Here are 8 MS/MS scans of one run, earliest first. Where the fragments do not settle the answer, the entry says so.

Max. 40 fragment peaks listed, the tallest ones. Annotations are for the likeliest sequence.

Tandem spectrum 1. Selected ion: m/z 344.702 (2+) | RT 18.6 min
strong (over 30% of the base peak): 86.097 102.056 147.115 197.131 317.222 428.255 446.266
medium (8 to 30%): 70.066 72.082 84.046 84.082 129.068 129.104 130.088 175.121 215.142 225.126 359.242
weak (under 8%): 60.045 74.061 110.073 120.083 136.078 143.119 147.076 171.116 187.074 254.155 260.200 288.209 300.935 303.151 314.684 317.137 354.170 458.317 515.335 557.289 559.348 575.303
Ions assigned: -
Ranking: unassigned

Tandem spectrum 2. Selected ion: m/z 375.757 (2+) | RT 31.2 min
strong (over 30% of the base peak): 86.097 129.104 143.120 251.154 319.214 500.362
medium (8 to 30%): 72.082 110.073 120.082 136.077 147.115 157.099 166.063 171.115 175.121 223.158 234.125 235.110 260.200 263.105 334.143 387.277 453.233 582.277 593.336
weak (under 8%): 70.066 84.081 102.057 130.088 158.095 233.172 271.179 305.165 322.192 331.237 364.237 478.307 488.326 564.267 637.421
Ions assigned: -
Ranking: no confident match

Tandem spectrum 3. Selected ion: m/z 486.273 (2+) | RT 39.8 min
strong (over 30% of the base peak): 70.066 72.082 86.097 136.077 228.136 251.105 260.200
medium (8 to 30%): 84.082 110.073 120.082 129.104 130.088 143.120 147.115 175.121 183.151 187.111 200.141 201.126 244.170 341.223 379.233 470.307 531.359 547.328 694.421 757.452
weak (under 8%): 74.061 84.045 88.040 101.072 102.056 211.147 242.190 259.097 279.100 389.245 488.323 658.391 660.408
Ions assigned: -
Ranking: none found

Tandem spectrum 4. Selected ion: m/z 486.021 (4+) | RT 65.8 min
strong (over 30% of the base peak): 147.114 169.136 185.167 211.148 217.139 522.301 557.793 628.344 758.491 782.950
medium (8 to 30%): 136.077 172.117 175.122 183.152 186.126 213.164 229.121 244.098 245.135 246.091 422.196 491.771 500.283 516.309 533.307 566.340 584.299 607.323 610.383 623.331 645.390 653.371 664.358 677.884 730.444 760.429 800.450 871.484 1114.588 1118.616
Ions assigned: -
Ranking: not identified

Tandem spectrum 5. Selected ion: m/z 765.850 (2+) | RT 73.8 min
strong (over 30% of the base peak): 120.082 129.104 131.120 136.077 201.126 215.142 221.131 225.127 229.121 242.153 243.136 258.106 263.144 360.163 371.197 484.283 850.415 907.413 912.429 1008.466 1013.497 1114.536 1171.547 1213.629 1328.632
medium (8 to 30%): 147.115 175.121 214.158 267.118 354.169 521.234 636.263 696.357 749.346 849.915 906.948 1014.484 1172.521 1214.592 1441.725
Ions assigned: -
Ranking: no peptide assigned

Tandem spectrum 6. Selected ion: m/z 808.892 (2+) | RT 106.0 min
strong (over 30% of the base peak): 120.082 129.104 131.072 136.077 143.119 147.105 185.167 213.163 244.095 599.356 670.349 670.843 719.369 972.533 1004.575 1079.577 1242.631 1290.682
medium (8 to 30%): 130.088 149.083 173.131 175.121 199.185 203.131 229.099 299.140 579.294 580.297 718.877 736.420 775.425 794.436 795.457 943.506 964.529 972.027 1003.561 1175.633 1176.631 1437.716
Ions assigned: -
Ranking: no confident match

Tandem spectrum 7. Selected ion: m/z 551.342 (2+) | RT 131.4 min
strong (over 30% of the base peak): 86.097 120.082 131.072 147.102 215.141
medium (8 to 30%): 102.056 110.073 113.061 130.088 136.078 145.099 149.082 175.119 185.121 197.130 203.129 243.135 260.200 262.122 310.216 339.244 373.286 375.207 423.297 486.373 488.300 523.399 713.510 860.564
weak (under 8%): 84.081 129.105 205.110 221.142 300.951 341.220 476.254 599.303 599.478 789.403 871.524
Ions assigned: -
Ranking: not identified

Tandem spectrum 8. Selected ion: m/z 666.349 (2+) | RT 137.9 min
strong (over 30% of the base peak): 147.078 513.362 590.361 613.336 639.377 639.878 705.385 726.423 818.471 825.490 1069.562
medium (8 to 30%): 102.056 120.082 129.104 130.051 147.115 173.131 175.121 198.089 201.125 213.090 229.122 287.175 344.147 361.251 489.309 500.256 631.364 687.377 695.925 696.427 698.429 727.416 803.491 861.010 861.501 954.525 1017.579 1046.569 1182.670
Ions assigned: -
Ranking: none found

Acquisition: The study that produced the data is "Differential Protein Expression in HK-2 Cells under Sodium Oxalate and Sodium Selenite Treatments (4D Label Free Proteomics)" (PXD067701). The sample analysed here came from Homo sapiens. Sample details: strain: HK-2; material: cells. The protease used was trypsin. The mass spectrometer used was Q Exactive, with HCD as the fragmentation method.